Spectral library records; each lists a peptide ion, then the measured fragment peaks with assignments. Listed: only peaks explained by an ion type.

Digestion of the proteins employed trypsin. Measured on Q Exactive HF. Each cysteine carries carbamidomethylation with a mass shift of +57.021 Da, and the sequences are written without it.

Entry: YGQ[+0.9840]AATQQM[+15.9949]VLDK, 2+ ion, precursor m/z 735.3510
BEGIN PEAKS
picco 101.071 int. 8.9 (imm(Q))
picco 129.102 int. 89.9 (y1-H2O)
picco 130.086 int. 29.4 (y1-NH3)
picco 136.075 int. 100.0 (imm(Y))
picco 147.113 int. 61.9 (y1)
picco 193.097 int. 11.2 (a2)
picco 221.092 int. 49.1 (b2)
picco 244.129 int. 13.0 (y2-H2O)
picco 258.109 int. 36.5 (int. GQ[+0.9840]A)
picco 329.145 int. 11.1 (int. GQ[+0.9840]AA)
picco 350.134 int. 36.7 (b3)
picco 375.226 int. 18.1 (y3)
picco 421.170 int. 12.6 (b4)
picco 474.294 int. 11.2 (y4)
picco 621.330 int. 14.1 (y5)
picco 749.385 int. 11.7 (y6)
picco 978.490 int. 24.5 (y8)
picco 985.531 int. 16.1 (y9-CH4SO)
picco 1049.528 int. 19.6 (y9)
picco 1056.569 int. 10.4 (y10-CH4SO)
picco 1120.568 int. 11.5 (y10)
END PEAKS
Estimated probability: 0.99

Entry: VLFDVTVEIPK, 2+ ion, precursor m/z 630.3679
BEGIN PEAKS
picco 102.055 int. 12.7 (imm(E))
picco 120.081 int. 100.0 (imm(F))
picco 129.102 int. 44.1 (y1-H2O)
picco 130.086 int. 12.7 (y1-NH3)
picco 147.112 int. 30.2 (y1)
picco 185.164 int. 57.6 (a2)
picco 213.159 int. 24.2 (b2)
picco 244.164 int. 28.2 (y2)
picco 342.202 int. 12.7 (int. VEI)
picco 376.187 int. 8.6 (int. LFD)
picco 585.371 int. 29.6 (y5)
picco 686.409 int. 9.0 (y6)
picco 900.488 int. 11.2 (y8)
picco 1047.562 int. 11.6 (y9)
END PEAKS
Estimated probability: 0.99

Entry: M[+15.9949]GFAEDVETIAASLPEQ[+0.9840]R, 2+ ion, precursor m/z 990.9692
BEGIN PEAKS
picco 120.081 int. 100.0 (imm(F))
picco 175.119 int. 80.1 (y1)
picco 205.064 int. 27.7 (b2)
picco 304.162 int. 20.3 (y2)
picco 352.132 int. 47.1 (b3)
picco 530.257 int. 51.0 (y4)
picco 730.377 int. 25.8 (y6)
picco 801.407 int. 28.8 (y7)
picco 872.447 int. 55.6 (y8)
picco 1086.579 int. 33.2 (y10)
picco 1215.623 int. 37.0 (y11)
picco 1314.692 int. 15.9 (y12)
picco 1429.712 int. 20.6 (y13)
picco 1558.763 int. 15.2 (y14)
END PEAKS
Estimated probability: 0.99